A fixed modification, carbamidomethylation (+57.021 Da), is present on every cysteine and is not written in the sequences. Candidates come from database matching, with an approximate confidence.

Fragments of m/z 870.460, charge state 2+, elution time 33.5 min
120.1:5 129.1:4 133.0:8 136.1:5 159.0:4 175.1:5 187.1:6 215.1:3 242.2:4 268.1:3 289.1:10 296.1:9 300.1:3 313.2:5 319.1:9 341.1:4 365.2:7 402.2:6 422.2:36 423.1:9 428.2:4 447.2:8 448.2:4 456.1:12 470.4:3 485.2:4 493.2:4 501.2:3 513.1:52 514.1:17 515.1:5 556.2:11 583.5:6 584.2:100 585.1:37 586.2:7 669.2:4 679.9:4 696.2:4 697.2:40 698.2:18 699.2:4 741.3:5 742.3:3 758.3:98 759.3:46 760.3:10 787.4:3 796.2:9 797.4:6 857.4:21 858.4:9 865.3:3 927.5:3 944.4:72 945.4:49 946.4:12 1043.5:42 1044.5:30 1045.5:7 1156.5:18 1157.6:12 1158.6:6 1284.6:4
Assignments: y1 at 175.1; y3 at 319.1; y4 at 447.2; y7 at 758.3; y8 at 857.4; y9 at 944.4; y10 at 1043.5; y11 at 1156.5; y13 at 1284.6; b3 at 296.1; b4 at 456.1; b5 at 513.1; b6 at 584.2; b7 at 697.2; b8 at 796.2; y7-NH3 at 741.3; b9-H2O at 865.3; a3 at 268.1; a4 at 428.2; a5 at 485.2; a6 at 556.2; a7 at 669.2; b5+i at 514.1; b6+i at 585.1; b7+i at 698.2; y7+i at 759.3; y8+i at 858.4; y9+i at 945.4; y10+i at 1044.5; y11+i at 1157.6
Peptide: (-17.03)-QALCGALVSVPTLQGSR, 99%
Elemental formula: C74H126N22O24S | Monoisotopic mass: 1738.9036 Da | Bonds covered: 11 of 16 | Source protein: DnaJ protein homolog 1 (DnaJ-1, Q24133) | Location: 257-273

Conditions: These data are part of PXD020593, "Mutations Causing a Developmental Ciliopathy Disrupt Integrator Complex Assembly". The study's record names Drosophila melanogaster and Homo sapiens. The proteins were cleaved with trypsin. The mass spectrometer used for acquisition was Orbitrap Fusion. Fragment masses are of low resolution, good to about 0.5 m/z.